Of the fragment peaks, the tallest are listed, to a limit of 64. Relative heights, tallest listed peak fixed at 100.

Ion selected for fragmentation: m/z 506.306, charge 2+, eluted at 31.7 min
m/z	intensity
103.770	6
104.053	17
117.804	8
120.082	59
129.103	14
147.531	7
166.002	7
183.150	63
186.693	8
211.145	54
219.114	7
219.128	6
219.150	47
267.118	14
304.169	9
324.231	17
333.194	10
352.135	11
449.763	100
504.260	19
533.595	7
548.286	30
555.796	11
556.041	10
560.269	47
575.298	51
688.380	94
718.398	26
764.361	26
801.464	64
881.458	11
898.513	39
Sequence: IPLLAGNWK
Match confidence: very high
Mods: none
Calculated monoisotopic mass: 1010.5913 Da
Intensity explained: 58%
Cleavages seen: 6 of 8
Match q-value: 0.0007
From protein: Triosephosphate isomerase (tpiA, A0A1M6C4Q7)
Location: 3-11
Fragment assignments: {"y1-H2O": 129.103, "a2": 183.150, "b2": 211.145, "b3": 324.231, "y2": 333.194, "y8++": 449.763, "y4": 504.260, "y5": 575.298, "y6": 688.380, "y7": 801.464, "y8": 898.513}

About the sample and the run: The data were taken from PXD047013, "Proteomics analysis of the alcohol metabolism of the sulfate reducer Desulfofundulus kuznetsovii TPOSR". The sample was taken from Desulfofundulus sp. TPOSR. Cell pellets sonicated in Tris-HCl, reduced (DTT), denatured (urea), alkylated (acrylamide), protein aggregation capture on magnetic beads, trypsin digestion, C8 cleanup; nanoLC C18 50 min gradient, Orbitrap Exploris 480 MS/MS, label-free quantification. Protease used: trypsin. Fragment spectra were generated by HCD and measured on Orbitrap Exploris 480.